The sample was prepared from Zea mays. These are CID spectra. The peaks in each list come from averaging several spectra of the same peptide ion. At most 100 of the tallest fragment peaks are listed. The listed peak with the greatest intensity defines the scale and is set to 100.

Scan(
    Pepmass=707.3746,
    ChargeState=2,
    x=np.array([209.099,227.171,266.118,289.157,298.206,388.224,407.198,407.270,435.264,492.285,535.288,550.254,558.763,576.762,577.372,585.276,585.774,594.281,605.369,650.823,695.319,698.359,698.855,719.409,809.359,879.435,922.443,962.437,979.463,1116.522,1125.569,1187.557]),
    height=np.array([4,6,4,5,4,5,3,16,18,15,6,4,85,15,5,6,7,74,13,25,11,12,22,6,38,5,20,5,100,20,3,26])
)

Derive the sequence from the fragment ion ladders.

The precursor's neutral mass is 1412.735 Da, given m/z 707.3746 and charge 2+.

In the y series, reading runs from the C-terminus and begins at water plus a proton (19.018):
y2 289.157: +270.139 = a gap (could be N + R, in either order)
y3 388.224: +99.067 = V
y4 535.288: +147.064 = F
y ion 695.319: +160.031 = a gap (could be C + G, in either order)
y ion 809.359: +114.040 = N
y ion 922.443: +113.084 = L/I
y ion 979.463: +57.020 = G
y ion 1116.522: +137.059 = H
y ion 1187.557: +71.035 = A
From the end of the y ladder to the whole peptide (MH+): 226.18 = a mass that would fit L/I + L/I

Reading from the N-terminal end, the b series starts at a proton (1.007):
b2 227.171: +226.164 = a mass that would fit L/I + L/I
b3 298.206: +71.035 = A
b4 435.264: +137.058 = H
b5 492.285: +57.021 = G
b6 605.369: +113.084 = L/I
b7 719.409: +114.040 = N
b ion 879.435: +160.026 = a gap (could be C + G, in either order)
b ion 1125.569: +246.134 = a gap (could be F + V, in either order)
From: last b ion; to: whole peptide (MH+ - H2O); difference: 270.16 = a gap (could be N + R, in either order)

Partial sequence: <226.164>AHGLN<160.026>FV<270.139>. L = Leu or Ile.

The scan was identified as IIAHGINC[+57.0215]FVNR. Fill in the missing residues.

The gap of 226.164 is II, calculated 226.168.
The gap of 160.026 is C[+57.0215], calculated 160.031.
The gap of 270.139 is NR, calculated 270.144.
Total: 1412.735 Da calculated, 1412.735 Da from the precursor.

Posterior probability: 99%
Fragment assignments: {"209.099": "int(AH)", "227.171": "b2", "266.118": "int(AHG)", "289.157": "y2", "298.206": "b3", "388.224": "y3", "407.270": "a4", "435.264": "b4", "492.285": "b5", "535.288": "y4", "550.254": "y9-NH3++", "558.763": "y9++", "577.372": "a6", "594.281": "y10++", "605.369": "b6", "650.823": "y11++", "695.319": "y5", "698.359": "precursor-H2O++", "698.855": "precursor-NH3++", "719.409": "b7", "809.359": "y6", "879.435": "b8", "922.443": "y7", "962.437": "y8-NH3", "979.463": "y8", "1116.522": "y9", "1125.569": "b10", "1187.557": "y10"}